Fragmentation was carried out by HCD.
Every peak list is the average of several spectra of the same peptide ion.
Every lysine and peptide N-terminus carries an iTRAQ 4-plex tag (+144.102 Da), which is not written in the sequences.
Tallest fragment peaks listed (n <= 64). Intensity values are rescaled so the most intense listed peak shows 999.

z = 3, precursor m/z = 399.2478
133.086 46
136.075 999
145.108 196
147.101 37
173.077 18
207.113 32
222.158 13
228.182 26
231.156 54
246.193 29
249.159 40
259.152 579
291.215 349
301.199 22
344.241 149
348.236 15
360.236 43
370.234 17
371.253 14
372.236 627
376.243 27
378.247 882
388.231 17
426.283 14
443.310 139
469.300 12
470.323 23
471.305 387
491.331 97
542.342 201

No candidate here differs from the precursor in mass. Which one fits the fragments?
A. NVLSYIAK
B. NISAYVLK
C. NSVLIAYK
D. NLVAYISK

Choice D, NLVAYISK.

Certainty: high
Assigned peaks: 136.075 is immonium Y, 378.247 is y_2, 372.236 is b_2, 259.152 is b_1, 471.305 is b_3, 291.215 is y_1, 542.342 is b_4, 145.108 is intact tag, 344.241 is a_2, 443.310 is a_3, 491.331 is y_3, 231.156 is a_1, 360.236 is y_2-H2O, 469.300 is y_7^2